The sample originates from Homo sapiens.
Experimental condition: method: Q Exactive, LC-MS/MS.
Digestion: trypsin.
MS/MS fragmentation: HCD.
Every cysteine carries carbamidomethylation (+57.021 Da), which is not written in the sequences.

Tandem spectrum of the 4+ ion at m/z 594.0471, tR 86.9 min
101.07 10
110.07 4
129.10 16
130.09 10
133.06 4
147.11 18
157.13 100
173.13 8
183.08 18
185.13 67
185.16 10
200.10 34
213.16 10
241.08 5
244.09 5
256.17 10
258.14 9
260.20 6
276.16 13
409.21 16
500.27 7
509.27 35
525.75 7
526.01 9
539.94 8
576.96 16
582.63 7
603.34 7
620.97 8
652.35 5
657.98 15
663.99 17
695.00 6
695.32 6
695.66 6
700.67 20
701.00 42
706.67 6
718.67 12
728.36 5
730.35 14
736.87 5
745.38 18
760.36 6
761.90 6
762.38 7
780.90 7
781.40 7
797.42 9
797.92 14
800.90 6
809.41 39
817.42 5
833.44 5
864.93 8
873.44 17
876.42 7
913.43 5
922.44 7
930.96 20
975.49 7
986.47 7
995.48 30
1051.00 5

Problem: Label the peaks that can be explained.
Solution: 101.07: immonium Q | 129.10: y1-18 | 130.09: y1-17 | 147.11: y1 | 157.13: a2 | 185.13: b2 | 200.10: int(AQ) | 244.09: int(DQ) | 256.17: b3 | 258.14: y2-18 | 276.16: y2 | 539.94: y15^3 | 582.63: y16^3 | 620.97: y17^3 | 652.35: y11^2 | 663.99: y18^3 | 706.67: y19^3 | 730.35: y20^3 | 736.87: y13-17^2 | 745.38: y13^2 | 780.90: y14^2 | 781.40: y14^2 isotope | 800.90: y15-17^2 | 809.41: y15^2 | 864.93: y16-17^2 | 873.44: y16^2 | 922.44: y17-17^2 | 930.96: y17^2 | 986.47: y18-18^2 | 995.48: y18^2 | 1051.00: y19-17^2

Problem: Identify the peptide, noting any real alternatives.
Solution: ALAQEDQGAGEVERTSRAVEEK
How sure: very high, 99%

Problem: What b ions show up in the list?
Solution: b2 and b3.